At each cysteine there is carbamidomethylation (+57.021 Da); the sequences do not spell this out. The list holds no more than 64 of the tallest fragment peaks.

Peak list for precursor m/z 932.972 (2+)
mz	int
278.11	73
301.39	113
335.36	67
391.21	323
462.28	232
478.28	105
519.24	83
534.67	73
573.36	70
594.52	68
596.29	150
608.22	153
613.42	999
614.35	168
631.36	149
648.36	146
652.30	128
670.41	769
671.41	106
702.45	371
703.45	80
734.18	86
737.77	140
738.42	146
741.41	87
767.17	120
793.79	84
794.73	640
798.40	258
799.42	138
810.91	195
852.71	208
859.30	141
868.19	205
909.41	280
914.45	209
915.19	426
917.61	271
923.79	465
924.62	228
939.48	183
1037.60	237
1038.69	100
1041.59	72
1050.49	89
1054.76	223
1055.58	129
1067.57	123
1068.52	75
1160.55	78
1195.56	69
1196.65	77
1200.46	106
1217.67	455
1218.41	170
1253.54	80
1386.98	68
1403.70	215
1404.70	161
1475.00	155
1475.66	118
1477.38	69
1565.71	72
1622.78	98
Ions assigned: nothing assigned
Putative peptide: not identified
Neutral mass: 1863.929 Da

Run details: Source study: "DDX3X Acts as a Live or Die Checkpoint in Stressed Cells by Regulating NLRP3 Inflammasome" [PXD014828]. The analysed material came from Mus musculus. Sample details: material: bone marrow-derived macrophages; extract: antibody immunoprecipitate, in-gel trypsin/LysC digest. Digestion protease: trypsin. Acquisition was done on Q Exactive. Fragment masses are of low resolution, good to about 0.5 m/z.